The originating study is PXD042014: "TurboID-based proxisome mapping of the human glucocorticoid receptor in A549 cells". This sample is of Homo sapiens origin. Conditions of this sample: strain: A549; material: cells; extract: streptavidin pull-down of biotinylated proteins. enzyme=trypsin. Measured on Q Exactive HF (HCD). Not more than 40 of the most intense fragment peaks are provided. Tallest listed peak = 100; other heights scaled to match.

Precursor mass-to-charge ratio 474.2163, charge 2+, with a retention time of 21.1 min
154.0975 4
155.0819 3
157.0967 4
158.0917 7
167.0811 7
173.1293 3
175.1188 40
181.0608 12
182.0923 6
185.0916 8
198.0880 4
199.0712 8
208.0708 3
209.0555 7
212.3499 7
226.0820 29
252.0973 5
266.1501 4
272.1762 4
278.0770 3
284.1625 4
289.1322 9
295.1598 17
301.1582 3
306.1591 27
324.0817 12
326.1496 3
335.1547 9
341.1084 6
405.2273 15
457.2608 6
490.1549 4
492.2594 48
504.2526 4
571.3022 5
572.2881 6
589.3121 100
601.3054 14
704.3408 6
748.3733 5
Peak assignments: internal-PS-CO 157.0967; y1-NH3 158.0917; internal-PS-H2O 167.0811; y1 175.1188; internal-PS 185.0916; b2-H2O 226.0820; internal-PSV-H2O 266.1501; internal-PSV 284.1625; y2-NH3 289.1322; y5(2+) 295.1598; y2 306.1591; b3-H2O 341.1084; y3 405.2273; y4 492.2594; y5-H2O 571.3022; y5-NH3 572.2881; y5 589.3121; y6 704.3408
Proposed peptide: ENDPSVMR (firm, 99%)
PTMs: none | Formula: C37H62N12O15S | Monoisotopic mass: 946.4178 Da | Mass error: +0.2 ppm | Matched intensity: 73% | Bond coverage: 6 of 7 | Protein: Acetyl-CoA carboxylase 1 (ACACA, Q13085) | Position in protein: 748-755